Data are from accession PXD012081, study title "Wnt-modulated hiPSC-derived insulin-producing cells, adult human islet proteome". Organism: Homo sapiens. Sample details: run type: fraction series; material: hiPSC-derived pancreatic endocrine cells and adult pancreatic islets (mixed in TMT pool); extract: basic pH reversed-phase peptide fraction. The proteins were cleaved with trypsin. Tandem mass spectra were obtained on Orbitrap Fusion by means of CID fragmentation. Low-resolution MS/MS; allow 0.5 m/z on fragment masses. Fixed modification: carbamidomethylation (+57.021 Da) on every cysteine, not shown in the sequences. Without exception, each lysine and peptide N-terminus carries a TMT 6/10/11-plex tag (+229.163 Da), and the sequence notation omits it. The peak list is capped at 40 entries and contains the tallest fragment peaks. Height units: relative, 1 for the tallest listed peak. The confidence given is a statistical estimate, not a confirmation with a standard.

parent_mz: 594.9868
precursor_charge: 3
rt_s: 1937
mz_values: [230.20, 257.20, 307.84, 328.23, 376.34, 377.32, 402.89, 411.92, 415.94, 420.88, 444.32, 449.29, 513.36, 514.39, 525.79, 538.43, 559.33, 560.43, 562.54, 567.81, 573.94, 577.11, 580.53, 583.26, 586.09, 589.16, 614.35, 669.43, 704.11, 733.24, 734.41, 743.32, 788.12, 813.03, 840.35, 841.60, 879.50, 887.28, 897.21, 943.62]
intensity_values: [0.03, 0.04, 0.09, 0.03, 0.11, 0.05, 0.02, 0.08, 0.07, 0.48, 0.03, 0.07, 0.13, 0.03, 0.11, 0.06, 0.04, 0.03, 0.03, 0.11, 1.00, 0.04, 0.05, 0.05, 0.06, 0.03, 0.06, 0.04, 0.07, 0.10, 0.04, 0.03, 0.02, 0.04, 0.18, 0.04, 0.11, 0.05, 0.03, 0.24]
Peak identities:
ion	m/z
y5²⁺	420.88
b7	943.62
y5	840.35
y2	513.36
y7²⁺	525.79
y1	376.34
b5	733.24
y3²⁺	307.84
y11²⁺	704.11
b6²⁺	415.94
y3	614.35
b5 13C	734.41
y2²⁺	257.20
y4	743.32
y2 13C	514.39
Rank 1: M(ox)PDSGPLPETHK
Confidence in the match: 0.99
Mods: oxidation on M1
Formula: C72[13C]8H129N17[15N]2O24S
Theoretical neutral mass: 1781.9388 Da
Error: -0.1 ppm
Intensity explained: 46%
Bonds covered: 8 of 11
Taxon: Homo sapiens
Observed mass: 1781.939 Da